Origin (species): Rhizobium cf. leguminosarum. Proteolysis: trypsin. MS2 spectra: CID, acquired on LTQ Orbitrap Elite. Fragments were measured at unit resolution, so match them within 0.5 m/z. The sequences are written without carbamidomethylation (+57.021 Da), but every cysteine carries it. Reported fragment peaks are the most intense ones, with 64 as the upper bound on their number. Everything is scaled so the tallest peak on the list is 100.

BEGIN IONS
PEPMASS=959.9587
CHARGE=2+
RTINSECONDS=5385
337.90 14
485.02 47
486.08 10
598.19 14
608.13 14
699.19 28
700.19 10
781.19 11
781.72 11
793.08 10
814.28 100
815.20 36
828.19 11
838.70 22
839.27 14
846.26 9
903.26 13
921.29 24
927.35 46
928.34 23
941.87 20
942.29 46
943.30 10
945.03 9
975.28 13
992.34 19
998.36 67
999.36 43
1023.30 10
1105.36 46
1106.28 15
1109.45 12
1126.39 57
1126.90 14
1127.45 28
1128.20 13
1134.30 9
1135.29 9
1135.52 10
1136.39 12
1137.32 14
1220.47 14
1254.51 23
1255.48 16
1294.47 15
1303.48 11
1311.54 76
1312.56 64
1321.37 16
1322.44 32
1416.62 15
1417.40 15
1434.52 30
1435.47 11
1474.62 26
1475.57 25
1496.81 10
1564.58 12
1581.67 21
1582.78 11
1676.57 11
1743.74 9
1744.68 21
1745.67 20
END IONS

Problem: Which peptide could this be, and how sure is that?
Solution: IEDSYGQQAIDTLFYR
ID confidence: 0.99
Alternative assignments: nothing close

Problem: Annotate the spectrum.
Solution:
mz,ion
485.02,y3
486.08,y3 iso1
598.19,y4
608.13,b5
699.19,y5
700.19,y5 iso1
781.72,y13++
793.08,b7
814.28,y6
815.20,y6 iso1
838.70,y14++
903.26,b8-H2O or y15++
921.29,b8
927.35,y7
928.34,y7 iso1
975.28,b9-NH3
992.34,b9
998.36,y8
999.36,y8 iso1
1105.36,b10
1106.28,b10 iso1
1109.45,y9-NH3
1126.39,y9
1220.47,b11
1254.51,y10
1255.48,y10 iso1
1294.47,y11-NH3
1303.48,b12-H2O
1311.54,y11
1312.56,y11 iso1
1321.37,b12
1416.62,b13-H2O
1434.52,b13
1435.47,b13 iso1
1474.62,y12
1475.57,y12 iso1
1564.58,b14-NH3
1581.67,b14
1582.78,b14 iso1
1676.57,y14
1744.68,b15
1745.67,b15 iso1

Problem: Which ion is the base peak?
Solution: The peak at m/z 814.28 comes from y6, that is, the last 6 residues (DTLFYR), charge 1+.

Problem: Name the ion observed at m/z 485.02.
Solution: What appears at m/z 485.02 is y3, namely the last 3 residues (FYR), charge 1+.

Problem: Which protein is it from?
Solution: Urea carboxylase (A4U53_16730, A0A179BW38, Rhizobium leguminosarum), residues 40 to 55 (shared; other genes: 16).